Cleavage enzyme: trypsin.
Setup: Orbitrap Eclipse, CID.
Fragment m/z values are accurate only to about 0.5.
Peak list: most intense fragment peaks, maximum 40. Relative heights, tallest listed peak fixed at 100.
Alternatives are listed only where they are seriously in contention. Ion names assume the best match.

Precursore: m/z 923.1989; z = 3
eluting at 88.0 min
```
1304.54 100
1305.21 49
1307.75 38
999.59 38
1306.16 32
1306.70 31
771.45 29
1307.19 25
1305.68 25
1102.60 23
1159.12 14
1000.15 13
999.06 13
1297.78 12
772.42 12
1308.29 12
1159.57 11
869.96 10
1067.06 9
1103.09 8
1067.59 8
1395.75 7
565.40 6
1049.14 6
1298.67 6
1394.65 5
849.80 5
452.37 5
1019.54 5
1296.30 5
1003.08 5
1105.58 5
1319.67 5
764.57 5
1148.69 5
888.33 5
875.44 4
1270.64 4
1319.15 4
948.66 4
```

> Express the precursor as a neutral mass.
Using (m/z − 1.00728) × 3, the mass is 2766.575 Da.

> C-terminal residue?
Arginine (R).

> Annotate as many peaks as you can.
y9 = 999.59, y7 = 771.45, y22 2+ = 1102.60, y23 2+ = 1159.12, b17 2+ = 999.06, y12 = 1297.78, y7 isotope = 772.42, y21 2+ = 1067.06, b2 = 565.40, y12 isotope = 1298.67, y13 = 1394.65, b1 = 452.37, b8 = 1019.54, b5 = 764.57, b20 2+ = 1148.69, b7 = 948.66

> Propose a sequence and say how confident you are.
[+304.2071]-FLAGALAAPTRPVAQIDVISPAER
ID confidence: 0.99
Other candidates: none

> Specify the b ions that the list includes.
b1, b2, b5, b7, b8, b17 and b20.

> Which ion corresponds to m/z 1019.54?
Peak m/z 1019.54 -> b8: the first 8 residues (FLAGALAA), charge 1+.

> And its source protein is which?
Siderophore biosynthesis non-ribosomal peptide synthetase modules, Bacillibactin synthetase component F (KY5_0911, A0A291Q2I1), residues 1504 to 1527.